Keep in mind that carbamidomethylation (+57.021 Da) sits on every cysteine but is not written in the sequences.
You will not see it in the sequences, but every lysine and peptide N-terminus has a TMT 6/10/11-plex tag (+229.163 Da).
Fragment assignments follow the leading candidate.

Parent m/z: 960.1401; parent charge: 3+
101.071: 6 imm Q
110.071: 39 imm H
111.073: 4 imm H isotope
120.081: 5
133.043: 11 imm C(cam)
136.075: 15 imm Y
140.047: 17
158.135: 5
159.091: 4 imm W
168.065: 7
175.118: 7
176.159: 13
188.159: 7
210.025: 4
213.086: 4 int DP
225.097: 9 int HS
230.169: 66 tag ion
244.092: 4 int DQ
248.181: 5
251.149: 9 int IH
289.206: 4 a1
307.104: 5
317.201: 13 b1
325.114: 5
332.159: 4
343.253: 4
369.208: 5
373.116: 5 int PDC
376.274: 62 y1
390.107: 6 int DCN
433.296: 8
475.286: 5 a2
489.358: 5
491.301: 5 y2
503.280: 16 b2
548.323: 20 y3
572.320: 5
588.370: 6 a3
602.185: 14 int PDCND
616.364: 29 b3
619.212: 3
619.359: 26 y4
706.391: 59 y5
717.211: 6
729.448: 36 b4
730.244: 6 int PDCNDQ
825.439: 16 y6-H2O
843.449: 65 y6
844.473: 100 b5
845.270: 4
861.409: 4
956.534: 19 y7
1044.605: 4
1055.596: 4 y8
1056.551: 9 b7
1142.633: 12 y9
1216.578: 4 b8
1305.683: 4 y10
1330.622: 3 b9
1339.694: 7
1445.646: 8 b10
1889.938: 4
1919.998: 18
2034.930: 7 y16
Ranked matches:
- SWLLDPDCNDQYSVIHSAGDK (firm)
Molecular formula: C120[13C]8H194N30[15N]2O41S | Mass error: -0.8 ppm | Share of listed intensity explained: 82% | Cleavages seen: 19 of 20 | From protein: RRM domain-containing protein (NEMVEDRAFT_v1g113484, A7SCN6) | Observed mass: 2877.398 Da

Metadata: Sample species: Nematostella vectensis. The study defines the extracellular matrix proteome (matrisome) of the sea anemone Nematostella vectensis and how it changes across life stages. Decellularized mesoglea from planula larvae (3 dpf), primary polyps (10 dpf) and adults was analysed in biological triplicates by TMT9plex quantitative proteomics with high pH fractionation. Sample details: material: decellularized mesoglea (extracellular matrix). The digest was prepared with trypsin. What were the spectra measured on? Q Exactive.